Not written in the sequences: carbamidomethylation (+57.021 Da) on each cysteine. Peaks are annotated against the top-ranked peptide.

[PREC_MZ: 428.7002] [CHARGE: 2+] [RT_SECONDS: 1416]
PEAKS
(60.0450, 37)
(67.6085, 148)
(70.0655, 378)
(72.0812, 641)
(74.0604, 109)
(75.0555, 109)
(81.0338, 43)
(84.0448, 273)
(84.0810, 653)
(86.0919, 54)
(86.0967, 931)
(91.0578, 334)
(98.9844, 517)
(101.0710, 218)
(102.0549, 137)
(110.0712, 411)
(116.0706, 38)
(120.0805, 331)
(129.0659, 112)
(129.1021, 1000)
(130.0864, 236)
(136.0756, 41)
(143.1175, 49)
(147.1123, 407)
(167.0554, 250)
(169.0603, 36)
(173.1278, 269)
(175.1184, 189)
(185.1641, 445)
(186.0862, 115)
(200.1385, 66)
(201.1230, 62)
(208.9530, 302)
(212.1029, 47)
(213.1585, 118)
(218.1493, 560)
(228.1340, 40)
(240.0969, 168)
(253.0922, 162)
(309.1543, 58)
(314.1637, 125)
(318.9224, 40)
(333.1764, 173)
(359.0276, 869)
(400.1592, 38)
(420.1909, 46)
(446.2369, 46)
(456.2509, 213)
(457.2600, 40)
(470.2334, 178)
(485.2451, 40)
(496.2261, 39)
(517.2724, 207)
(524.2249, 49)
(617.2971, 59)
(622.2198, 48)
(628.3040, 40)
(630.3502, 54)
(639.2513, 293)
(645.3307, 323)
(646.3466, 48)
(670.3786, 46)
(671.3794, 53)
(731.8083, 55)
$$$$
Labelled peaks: 147.1123 = y(1) +K, 218.1493 = y(2) +A, 333.1764 = y(3) +D, 470.2334 = y(4) +H, 617.2971 = y(5) +F, 309.1543 = y(5)(2+), 240.0969 = b(2) +[-17.0265]-QQ, 524.2249 = b(4) +FH, 639.2513 = b(5) +D, 129.1021 = y(1)-H2O, 130.0864 = y(1)-NH3, 200.1385 = y(2)-H2O, 201.1230 = y(2)-NH3, 622.2198 = b(5)-NH3, 84.0448 = a(1), 212.1029 = a(2), 496.2261 = a(4), 420.1909 = parent-NH3(2+), 400.1592 = int(FHD), 84.0810 = immonium K-NH3, 101.0710 = immonium Q, 110.0712 = immonium H, 120.0805 = immonium F
Interpretation: [-17.0265]-QQFHDAK, probability 99%
Error: -1.9 ppm
Species: Homo sapiens
Neutral mass: 855.386 Da
Order not fixed by the main ion series: Q1-Q2

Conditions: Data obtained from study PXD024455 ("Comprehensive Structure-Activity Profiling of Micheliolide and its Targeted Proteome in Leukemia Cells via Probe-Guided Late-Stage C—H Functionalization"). The sample was sourced from Homo sapiens. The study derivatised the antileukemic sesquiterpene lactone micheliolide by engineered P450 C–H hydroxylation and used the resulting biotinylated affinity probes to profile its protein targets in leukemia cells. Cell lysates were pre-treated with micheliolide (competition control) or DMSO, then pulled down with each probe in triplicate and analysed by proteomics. Experimental condition: strain: M9-ENL1; material: cell lysate; extract: neutravidin pull-down with biotinylated micheliolide probe. The protease here was trypsin. Fragment spectra were generated by HCD and measured on Q Exactive Plus.